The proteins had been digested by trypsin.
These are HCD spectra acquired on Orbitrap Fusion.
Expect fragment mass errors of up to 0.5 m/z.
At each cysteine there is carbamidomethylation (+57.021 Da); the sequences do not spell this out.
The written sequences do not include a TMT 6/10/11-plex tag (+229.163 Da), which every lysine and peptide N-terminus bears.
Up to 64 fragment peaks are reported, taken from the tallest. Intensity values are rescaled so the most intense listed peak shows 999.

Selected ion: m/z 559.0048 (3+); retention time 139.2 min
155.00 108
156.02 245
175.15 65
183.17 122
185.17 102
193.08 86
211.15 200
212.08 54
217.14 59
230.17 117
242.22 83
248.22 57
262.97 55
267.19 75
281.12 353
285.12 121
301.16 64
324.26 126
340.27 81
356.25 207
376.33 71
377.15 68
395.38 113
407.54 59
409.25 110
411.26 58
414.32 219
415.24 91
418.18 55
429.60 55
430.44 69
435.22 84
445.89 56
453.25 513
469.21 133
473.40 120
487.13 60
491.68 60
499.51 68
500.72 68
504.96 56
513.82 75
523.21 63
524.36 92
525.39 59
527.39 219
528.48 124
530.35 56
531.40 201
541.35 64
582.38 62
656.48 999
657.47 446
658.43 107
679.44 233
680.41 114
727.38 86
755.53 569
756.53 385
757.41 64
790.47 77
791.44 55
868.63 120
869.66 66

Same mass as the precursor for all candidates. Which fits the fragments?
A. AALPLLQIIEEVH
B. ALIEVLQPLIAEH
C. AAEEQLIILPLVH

B - ALIEVLQPLIAEH.

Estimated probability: 0.99
Explained peaks: 156.02: y1; 267.19: y2-H2O; 285.12: y2; 301.16: b1; 340.27: y6 2+; 356.25: y3; 395.38: y7-H2O 2+; 414.32: b2; 469.21: y4; 499.51: a3; 527.39: b3; 582.38: y5; 656.48: b4; 657.47: b4 isotope; 679.44: y6; 680.41: y6 isotope; 755.53: b5; 790.47: y7-NH3; 868.63: b6; 869.66: b6 isotope